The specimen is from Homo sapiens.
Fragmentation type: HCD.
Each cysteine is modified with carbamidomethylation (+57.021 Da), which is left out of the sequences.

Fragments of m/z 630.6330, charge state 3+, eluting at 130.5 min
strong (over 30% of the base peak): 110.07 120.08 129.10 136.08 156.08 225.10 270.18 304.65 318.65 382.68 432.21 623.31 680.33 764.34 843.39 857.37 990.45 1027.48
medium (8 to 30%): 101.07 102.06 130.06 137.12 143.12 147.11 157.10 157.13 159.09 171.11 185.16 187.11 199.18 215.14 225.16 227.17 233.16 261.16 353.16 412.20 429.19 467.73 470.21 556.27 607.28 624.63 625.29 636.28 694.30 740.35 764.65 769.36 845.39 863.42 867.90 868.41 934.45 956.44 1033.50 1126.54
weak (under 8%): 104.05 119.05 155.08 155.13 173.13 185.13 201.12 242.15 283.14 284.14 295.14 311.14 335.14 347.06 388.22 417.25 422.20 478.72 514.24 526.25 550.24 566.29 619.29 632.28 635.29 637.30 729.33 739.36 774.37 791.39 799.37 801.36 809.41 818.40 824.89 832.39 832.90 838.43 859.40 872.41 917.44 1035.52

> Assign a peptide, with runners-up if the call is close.
HSQPWQVAVYSHGWAH, 0.99

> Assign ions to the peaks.
101.07 [imm(Q)] | 110.07 [imm(H)] | 136.08 [imm(Y)] | 143.12 [int VA-CO] | 156.08 [y1] | 159.09 [imm(W)] | 171.11 [int VA] | 225.10 [b2] | 270.18 [int VAV] | 284.14 [int PW] | 318.65 [b5^2+] | 335.14 [b3-H2O] | 353.16 [b3] | 382.68 [b6^2+] | 412.20 [int QPW] | 429.19 [y7^2+] | 432.21 [b7^2+] | 467.73 [b8^2+] | 470.21 [y4] | 478.72 [y8^2+] | 514.24 [y9^2+] | 607.28 [y5] | 619.29 [y11-NH3^2+] | 624.63 [precursor-H2O^3+] | 636.28 [b5] | 694.30 [y6] | 739.36 [b13^2+] | 764.34 [b6] | 769.36 [y13^2+] | 824.89 [y14-NH3^2+] | 832.39 [b14^2+] | 832.90 [b14^2+ isotope] | 845.39 [b7-H2O] | 857.37 [y7] | 859.40 [b15-NH3^2+] | 863.42 [b7] | 867.90 [b15^2+] | 868.41 [y15-NH3^2+] | 917.44 [b8-NH3] | 934.45 [b8] | 956.44 [y8] | 1027.48 [y9] | 1126.54 [y10]

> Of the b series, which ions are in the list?
b2, b3, b5, b6, b7, b8, b13, b14 and b15.

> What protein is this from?
Kallikrein-2 (KLK2, P20151), residues 34 to 49.

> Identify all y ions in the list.
y1, y4, y5, y6, y7, y8, y9, y10 and y13.

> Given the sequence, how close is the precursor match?
From the calculated m/z, 630.6325, an error of +0.8 ppm follows.